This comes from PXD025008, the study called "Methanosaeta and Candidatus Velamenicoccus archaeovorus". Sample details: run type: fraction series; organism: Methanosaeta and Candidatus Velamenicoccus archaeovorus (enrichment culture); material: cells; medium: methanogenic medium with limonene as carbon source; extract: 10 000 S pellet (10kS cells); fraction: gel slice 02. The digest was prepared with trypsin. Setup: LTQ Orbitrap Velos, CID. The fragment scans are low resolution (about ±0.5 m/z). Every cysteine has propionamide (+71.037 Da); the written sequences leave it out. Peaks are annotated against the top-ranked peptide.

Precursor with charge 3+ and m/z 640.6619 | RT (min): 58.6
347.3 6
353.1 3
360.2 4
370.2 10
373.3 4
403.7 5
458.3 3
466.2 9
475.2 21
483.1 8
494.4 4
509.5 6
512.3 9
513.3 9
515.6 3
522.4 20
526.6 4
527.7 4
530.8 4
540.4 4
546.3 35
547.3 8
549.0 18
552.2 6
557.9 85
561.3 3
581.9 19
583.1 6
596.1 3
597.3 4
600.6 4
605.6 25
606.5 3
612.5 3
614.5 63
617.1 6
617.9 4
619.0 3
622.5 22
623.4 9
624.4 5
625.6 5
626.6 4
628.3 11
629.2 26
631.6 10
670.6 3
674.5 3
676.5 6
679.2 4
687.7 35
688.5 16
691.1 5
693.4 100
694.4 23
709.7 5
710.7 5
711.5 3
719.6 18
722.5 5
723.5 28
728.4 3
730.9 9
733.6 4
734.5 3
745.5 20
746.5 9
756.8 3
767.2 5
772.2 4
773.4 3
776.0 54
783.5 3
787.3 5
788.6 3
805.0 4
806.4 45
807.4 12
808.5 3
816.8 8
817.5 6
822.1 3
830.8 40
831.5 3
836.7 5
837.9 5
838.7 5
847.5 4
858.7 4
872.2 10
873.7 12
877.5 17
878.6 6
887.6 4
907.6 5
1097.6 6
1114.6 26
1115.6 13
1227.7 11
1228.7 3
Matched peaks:
* 360.2 = y3
* 370.2 = b4
* 466.2 = b5-NH3
* 475.2 = y4
* 512.3 = a6
* 522.4 = b10^2
* 546.3 = y5
* 547.3 = y5 M+1
* 549.0 = b11-H2O^2
* 557.9 = b11^2
* 605.6 = b12-H2O^2
* 614.5 = b12^2
* 687.7 = b13^2
* 693.4 = y6
* 694.4 = y6 M+1
* 719.6 = y13^2
* 723.5 = b14^2
* 776.0 = y14^2
* 806.4 = y7
* 807.4 = y7 M+1
* 873.7 = b17^2
* 877.5 = y8
* 878.6 = y8 M+1
* 1114.6 = b11
* 1115.6 = b11 M+1
* 1227.7 = b12
* 1228.7 = b12 M+1
Call: QGAIIGFNNQALFADNAR, 0.99
Modified residues: none; Bonds covered: 9 of 17; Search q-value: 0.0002